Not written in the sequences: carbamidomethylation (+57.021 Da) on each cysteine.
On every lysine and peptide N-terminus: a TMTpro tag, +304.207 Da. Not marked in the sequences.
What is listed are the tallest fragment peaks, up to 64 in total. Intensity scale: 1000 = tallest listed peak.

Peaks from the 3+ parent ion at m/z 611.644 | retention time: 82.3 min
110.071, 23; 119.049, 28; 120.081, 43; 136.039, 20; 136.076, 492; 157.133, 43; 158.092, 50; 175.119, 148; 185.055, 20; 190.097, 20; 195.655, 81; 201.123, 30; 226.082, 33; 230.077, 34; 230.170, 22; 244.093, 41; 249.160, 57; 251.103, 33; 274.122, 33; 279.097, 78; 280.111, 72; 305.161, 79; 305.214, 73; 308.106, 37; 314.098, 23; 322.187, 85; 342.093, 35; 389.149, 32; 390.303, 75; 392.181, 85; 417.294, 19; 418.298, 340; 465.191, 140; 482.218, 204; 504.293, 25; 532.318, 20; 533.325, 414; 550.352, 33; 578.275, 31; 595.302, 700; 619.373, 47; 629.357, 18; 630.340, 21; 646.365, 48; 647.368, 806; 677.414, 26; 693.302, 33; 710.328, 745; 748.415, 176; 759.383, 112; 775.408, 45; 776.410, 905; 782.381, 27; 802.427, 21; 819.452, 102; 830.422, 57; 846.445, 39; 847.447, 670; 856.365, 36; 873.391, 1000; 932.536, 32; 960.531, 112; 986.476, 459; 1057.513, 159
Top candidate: IDNEALYDICFR
Certainty: secure, 99%
Lower-ranked matches: none in contention
Modifications: only the fixed ones; Monoisotopic mass: 1831.9099 Da; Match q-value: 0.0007
Fragment assignments: 120.081 = immonium F; 136.076 = immonium Y; 158.092 = y1-NH3; 175.119 = y1; 226.082 = internal NE-H2O; 230.077 = internal DN; 244.093 = internal NE; 251.103 = internal YD-CO; 274.122 = internal IC; 279.097 = internal YD; 280.111 = internal CF-CO; 305.161 = y2-NH3; 305.214 = intact tag; 308.106 = internal CF; 322.187 = y2; 389.149 = internal DIC; 390.303 = a1; 392.181 = internal LYD; 418.298 = b1; 465.191 = y3-NH3; 482.218 = y3; 533.325 = b2; 578.275 = y4-NH3; 595.302 = y4; 619.373 = a3; 629.357 = b3-H2O; 630.340 = b3-NH3; 647.368 = b3; 693.302 = y5-NH3; 710.328 = y5; 748.415 = a4; 759.383 = b4-NH3; 776.410 = b4; 819.452 = a5; 830.422 = b5-NH3; 847.447 = b5; 856.365 = y6-NH3; 873.391 = y6; 932.536 = a6; 960.531 = b6; 986.476 = y7; 1057.513 = y8

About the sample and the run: Biological source: Rattus norvegicus. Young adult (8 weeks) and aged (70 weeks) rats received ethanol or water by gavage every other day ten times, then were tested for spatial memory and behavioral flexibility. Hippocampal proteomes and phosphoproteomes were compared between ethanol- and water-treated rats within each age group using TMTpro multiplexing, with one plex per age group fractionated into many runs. The sample: material: hippocampus; time: aged (70 weeks old at start); tmt mix: ethanol gavage and water gavage rats; fraction: 21. The protease used was trypsin. The mass spectrometer was Q Exactive HF.